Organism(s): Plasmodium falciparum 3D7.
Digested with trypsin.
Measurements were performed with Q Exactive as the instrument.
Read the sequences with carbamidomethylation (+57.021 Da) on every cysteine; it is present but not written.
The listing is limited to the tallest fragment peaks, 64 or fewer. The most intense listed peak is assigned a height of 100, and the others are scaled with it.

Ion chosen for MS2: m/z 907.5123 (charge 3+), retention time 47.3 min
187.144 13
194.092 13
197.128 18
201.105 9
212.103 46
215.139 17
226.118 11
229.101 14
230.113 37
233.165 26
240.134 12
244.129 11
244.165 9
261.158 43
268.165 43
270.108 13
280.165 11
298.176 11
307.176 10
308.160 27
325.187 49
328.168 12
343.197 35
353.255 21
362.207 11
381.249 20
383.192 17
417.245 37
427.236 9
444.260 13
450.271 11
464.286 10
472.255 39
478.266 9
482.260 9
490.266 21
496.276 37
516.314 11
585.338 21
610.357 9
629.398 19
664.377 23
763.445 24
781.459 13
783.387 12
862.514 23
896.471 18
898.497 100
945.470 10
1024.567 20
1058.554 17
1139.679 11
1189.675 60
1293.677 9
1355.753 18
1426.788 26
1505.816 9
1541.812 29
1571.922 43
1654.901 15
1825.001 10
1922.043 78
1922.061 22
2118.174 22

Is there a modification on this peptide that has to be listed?
No modifications to list.

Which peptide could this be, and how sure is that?
QTIFLPVPGLIDASELKPGDLVGVNK (99%)

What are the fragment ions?
261.158 is y2, 417.245 is y4, 516.314 is y5, 629.398 is y6, 898.497 is y9, 1139.679 is y11, 1355.753 is y13, 1426.788 is y14, 1541.812 is y15, 1654.901 is y16, 1825.001 is y18, 1922.061 is y19, 2118.174 is y21, 1189.675 is y23^2, 230.113 is b2, 343.197 is b3, 490.266 is b4, 244.129 is y2-NH3, 212.103 is b2-H2O, 325.187 is b3-H2O, 472.255 is b4-H2O, 585.338 is b5-H2O, 781.459 is b7-H2O, 187.144 is internal TI-CO, 197.128 is internal PV, 215.139 is internal TI, 268.165 is internal PGL, 270.108 is internal PGD, 362.207 is internal TIF, 381.249 is internal PGLI, 383.192 is internal PGDL, 464.286 is internal PVPGL, 482.260 is internal PGDLV, 496.276 is internal PGLID

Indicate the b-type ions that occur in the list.
b2, b3 and b4.

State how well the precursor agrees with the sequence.
The computed m/z is 907.5126; the error is therefore -0.3 ppm.